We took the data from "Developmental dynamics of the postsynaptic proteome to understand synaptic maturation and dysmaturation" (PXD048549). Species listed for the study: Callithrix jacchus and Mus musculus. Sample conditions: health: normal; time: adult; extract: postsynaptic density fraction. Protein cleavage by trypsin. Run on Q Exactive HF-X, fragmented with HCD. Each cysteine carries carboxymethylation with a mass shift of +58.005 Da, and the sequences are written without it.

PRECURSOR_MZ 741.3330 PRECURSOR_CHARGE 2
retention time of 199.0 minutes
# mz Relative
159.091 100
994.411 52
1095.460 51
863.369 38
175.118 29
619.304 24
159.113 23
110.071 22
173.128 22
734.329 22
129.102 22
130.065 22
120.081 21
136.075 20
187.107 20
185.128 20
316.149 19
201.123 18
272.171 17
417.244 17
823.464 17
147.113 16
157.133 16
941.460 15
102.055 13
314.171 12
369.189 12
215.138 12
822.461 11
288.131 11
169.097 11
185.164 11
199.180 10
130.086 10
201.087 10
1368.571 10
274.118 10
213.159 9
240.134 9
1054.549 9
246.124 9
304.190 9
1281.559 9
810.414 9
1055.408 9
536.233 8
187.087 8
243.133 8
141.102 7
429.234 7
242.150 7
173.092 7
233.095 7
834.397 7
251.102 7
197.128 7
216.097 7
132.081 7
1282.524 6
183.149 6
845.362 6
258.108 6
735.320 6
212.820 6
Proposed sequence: ISWTMEDSDLER
P(correct): 99%
PTMs: none
Calculated monoisotopic mass: 1480.6504 Da
Precursor error: +0.7 ppm
Bonds covered: 8 of 11
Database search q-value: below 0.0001
Stretches of unproven order: M5-E6, S8-D9, L10-E11
Fragment matches: 159.091: imm(W), 994.411: y8, 1095.460: y9, 175.118: y1, 619.304: y5, 173.128: a2, 734.329: y6, 316.149: internal-SDL, 201.123: b2, 417.244: y3, 102.055: imm(E), 369.189: b3-H2O, 215.138: internal-LE-CO, 1368.571: y11, 274.118: internal-SW, 246.124: internal-SW-CO, 243.133: internal-LE, 233.095: internal-TM